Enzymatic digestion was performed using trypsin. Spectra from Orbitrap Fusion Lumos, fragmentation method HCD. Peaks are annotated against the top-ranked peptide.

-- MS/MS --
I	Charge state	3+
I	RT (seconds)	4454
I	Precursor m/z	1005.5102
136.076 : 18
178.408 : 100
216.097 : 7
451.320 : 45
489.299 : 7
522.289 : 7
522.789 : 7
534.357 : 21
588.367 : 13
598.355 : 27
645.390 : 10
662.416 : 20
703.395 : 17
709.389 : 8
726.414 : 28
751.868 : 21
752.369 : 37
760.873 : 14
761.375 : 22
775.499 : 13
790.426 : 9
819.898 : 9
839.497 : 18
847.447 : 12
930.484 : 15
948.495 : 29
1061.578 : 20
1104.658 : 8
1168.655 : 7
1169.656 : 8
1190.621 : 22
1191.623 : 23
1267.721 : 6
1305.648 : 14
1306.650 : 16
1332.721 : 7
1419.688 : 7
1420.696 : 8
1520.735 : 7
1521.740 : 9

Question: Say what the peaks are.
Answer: 451.32: y1 +K[TMTpro], 598.36: y2 +M[Oxidation], 726.41: y3 +Q, 839.50: y4 +L, 1168.66: y7 +TDL, 489.30: b2 +[TMTpro]-PS, 588.37: b3 +V, 703.40: b4 +D, 790.43: b5 +S, 847.45: b6 +G, 948.50: b7 +T, 1061.58: b8 +L, 1190.62: b9 +E, 1305.65: b10 +D, 1419.69: b11 +N, 1520.74: b12 +T, 534.36: y2-CH4SO, 662.42: y3-CH4SO, 709.39: y3-NH3, 775.50: y4-CH4SO, 1104.66: y7-CH4SO, 1267.72: y8-CH4SO, 930.48: b7-H2O, 216.10: internal-NT, 136.08: imm. Y, 1169.66: y7 isotope, 1191.62: b9 isotope, 1306.65: b10 isotope, 1420.70: b11 isotope, 1521.74: b12 isotope

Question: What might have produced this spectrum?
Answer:
  [TMTpro]-PSVDSGTLEDNTYYTDLLQM[Oxidation]K[TMTpro], 99%

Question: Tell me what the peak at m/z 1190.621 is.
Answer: m/z 1190.621, ion b9, the first 9 residues (PSVDSGTLE), charge 1+.